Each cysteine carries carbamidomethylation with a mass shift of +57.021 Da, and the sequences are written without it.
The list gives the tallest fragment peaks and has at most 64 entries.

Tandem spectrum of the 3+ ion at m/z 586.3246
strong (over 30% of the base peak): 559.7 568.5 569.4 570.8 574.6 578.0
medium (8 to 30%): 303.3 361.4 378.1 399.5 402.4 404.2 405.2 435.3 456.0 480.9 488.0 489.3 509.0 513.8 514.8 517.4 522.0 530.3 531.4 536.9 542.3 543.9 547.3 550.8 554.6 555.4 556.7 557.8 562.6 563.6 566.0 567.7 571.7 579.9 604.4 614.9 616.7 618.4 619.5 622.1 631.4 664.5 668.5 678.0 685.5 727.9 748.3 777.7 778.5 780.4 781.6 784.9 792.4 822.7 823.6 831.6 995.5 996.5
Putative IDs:
- VAIDTNAIAGSINLTGAR - fairly high, 90%
PTMs: none
Explained intensity: 11%
Bond coverage: 7 of 17
Precursor neutral mass: 1755.952 Da
Residues whose order the peaks leave open: V1-A7, I8-A9, S11-I12, G16-R18
Marked peaks: 404.2 y4, 631.4 y6, 685.5 b7, 303.3 y3, 435.3 b9^2, 517.4 y5, 831.6 y8, 536.9 y11^2

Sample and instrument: The digest was prepared with trypsin. The mass spectrometer used for acquisition was LTQ Orbitrap Elite. The fragment scans are low resolution (about ±0.5 m/z).